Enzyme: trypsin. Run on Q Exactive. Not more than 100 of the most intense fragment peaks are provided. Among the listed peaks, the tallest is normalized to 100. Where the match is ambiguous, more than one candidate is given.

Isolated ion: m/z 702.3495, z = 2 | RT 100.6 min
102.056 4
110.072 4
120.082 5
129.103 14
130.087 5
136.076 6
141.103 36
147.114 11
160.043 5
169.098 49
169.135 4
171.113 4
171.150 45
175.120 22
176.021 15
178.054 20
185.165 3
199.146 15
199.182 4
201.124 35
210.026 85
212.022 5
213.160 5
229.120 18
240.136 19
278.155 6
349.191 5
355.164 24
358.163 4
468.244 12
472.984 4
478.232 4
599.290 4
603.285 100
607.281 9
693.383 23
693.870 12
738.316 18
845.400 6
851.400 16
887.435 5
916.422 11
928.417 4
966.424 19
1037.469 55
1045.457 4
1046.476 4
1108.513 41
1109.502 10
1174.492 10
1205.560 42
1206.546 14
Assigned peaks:
- 603.285: y11 2+
- 1037.469: y9
- 169.098: PA internal
- 171.150: a2
- 1205.560: y11
- 1108.513: y10
- 141.103: PA-CO internal
- 201.124: DL-CO internal
- 355.164: PAAD internal
- 966.424: y8
- 240.136: PAA internal
- 229.120: DL internal
- 738.316: y6
- 851.400: y7
- 199.146: b2
- 129.103: y1-H2O
- 468.244: PAADL internal
- 147.114: y1
- 607.281: y5
- 278.155: y2
- 349.191: y3
- 130.087: y1-NH3
- 599.290: PAADLM internal
- 478.232: y4
- 102.056: immonium E
Top candidate: VVPAADLMEEAMK [99%]
Modified residues: none
Calculated mass: 1402.6836 Da
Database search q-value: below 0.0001
Precursor neutral mass: 1402.684 Da